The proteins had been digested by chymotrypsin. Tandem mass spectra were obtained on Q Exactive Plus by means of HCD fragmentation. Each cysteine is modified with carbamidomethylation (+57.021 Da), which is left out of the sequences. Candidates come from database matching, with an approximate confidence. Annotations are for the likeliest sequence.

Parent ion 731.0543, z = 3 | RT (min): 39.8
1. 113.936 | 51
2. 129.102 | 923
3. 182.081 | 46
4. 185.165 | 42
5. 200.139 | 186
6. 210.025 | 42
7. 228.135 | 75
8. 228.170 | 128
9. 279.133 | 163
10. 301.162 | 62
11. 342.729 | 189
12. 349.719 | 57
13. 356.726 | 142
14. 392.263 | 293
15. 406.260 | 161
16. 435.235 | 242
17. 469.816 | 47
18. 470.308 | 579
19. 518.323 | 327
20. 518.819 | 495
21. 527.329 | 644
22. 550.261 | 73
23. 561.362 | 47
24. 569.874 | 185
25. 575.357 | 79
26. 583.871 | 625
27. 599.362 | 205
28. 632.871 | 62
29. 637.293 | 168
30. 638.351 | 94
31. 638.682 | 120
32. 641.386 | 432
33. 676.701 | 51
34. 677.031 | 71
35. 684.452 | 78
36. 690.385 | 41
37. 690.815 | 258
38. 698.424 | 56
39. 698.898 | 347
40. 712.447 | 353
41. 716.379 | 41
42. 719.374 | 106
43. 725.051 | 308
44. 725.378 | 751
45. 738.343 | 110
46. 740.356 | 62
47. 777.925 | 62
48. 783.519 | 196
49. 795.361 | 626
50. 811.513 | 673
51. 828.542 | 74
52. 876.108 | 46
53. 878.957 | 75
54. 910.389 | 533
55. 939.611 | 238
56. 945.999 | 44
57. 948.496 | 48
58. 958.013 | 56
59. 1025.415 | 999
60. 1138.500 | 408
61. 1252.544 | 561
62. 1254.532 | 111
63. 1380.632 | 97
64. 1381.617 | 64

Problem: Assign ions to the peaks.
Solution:
m/z 182.08: y1
m/z 200.14: internal-KA
m/z 228.14: internal-NI
m/z 228.17: internal-VK
m/z 279.13: y2
m/z 301.16: b3
m/z 356.73: b7++
m/z 406.26: b8++
m/z 435.24: y3
m/z 470.31: b9++
m/z 518.32: b10-H2O++
m/z 518.82: b10-NH3++
m/z 527.33: b10++
m/z 550.26: y4
m/z 575.36: b11-NH3++
m/z 583.87: b11++
m/z 599.36: b6
m/z 632.87: b12-NH3++
m/z 637.29: y5
m/z 641.39: b12++
m/z 684.45: a7
m/z 690.39: b13-NH3++
m/z 690.82: y12++
m/z 698.90: b13++
m/z 712.45: b7
m/z 725.05: prec-H2O+++
m/z 725.38: prec-NH3+++
m/z 738.34: y6
m/z 740.36: y13++
m/z 783.52: a8
m/z 795.36: y7
m/z 811.51: b8
m/z 878.96: b17++
m/z 910.39: y8
m/z 939.61: b9
m/z 946.00: y17++
m/z 948.50: b18-NH3++
m/z 1025.42: y9
m/z 1138.50: y10
m/z 1252.54: y11
m/z 1380.63: y12

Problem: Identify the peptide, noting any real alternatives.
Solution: SGRKAVIVKNIDDGTSDRPY (secure, 99%)

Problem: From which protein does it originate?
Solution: Large ribosomal subunit protein eL27 (RPL27, P61353), residues 19 to 38.

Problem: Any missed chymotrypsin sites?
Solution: Missed cleavages: none.

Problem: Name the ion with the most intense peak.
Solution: m/z 1025.415 is due to y9, that is, the last 9 residues (DDGTSDRPY), charge 1+.

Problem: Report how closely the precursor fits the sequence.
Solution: The mass error is +0.8 ppm, as the calculated m/z is 731.0537.